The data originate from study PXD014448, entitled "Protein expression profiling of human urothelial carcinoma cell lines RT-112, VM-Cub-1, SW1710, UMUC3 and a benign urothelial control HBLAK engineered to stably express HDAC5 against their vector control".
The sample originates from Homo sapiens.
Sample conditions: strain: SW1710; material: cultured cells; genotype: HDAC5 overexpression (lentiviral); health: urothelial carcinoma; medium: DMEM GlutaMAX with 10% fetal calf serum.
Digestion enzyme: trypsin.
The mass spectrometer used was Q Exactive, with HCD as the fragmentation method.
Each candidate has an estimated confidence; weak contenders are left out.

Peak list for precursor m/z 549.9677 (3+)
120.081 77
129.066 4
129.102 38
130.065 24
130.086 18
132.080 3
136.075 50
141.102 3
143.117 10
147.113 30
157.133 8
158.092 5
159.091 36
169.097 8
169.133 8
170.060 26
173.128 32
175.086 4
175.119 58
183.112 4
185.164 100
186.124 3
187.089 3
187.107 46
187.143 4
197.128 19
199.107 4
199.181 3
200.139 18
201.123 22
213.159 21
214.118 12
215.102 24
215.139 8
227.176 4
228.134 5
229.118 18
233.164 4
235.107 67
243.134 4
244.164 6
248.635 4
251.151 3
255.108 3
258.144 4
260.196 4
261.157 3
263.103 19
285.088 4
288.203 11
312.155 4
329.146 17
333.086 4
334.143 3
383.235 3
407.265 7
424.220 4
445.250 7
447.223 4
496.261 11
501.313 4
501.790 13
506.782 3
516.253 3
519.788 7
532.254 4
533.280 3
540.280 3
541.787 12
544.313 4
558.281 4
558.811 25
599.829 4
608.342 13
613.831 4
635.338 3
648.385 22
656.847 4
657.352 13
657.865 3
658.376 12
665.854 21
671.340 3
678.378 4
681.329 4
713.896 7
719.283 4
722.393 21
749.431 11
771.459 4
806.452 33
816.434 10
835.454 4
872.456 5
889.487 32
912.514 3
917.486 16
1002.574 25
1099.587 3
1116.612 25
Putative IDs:
1) VLDVNLM(+57.02)GTFNVIR 0.20
2) (+57.02)-VLDVNLMGTFNVIR 0.05
Precursor neutral mass: 1646.881 Da
Explained peaks for the leading candidate: 175.119 y1; 288.203 y2; 501.313 y4; 648.385 y5; 749.431 y6; 806.452 y7; 213.159 b2; 158.092 y1-NH3; 185.164 a2; 329.146 int DVN; 120.081 imm(F)